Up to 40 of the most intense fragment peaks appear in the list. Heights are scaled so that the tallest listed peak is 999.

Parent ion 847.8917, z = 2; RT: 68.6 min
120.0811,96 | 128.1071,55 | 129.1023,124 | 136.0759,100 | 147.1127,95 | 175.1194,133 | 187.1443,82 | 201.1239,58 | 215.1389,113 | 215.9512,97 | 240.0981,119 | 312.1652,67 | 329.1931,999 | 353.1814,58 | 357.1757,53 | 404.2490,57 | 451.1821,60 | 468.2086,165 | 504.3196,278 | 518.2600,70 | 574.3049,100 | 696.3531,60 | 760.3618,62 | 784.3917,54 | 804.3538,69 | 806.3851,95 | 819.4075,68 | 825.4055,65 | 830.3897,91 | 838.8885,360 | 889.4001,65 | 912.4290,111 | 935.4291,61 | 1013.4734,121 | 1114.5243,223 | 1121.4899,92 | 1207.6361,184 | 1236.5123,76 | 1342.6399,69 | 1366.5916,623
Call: [Acetyl]-IFRDGEEAGAYDGPR
Confidence in the match: 30%
Runners-up: other, probability 70%
Fragment assignments:
175.1194: y1
329.1931: y3
806.3851: y8
935.4291: y9
468.2086: y9++
1121.4899: y11
1236.5123: y12
574.3049: b4
760.3618: b6
889.4001: b7
1366.5916: b12
312.1652: y3-NH3
128.1071: a1
838.8885: precursor-H2O++
120.0811: F immonium
136.0759: Y immonium

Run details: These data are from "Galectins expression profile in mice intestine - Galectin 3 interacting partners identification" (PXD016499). Organism: Mus musculus. The study asks whether glycolipid- and galectin-driven (GL-Lect) endocytosis operates in mouse intestinal enterocytes. Galectins in jejunum enterocyte lysates were enriched with lactose beads and identified by MS. His-tagged galectin-3 bound to jejunum (versus PBS alone) was pulled down with Ni-NTA to identify its binding partners. For digestion, trypsin was used. MS2 fragmentation method: HCD.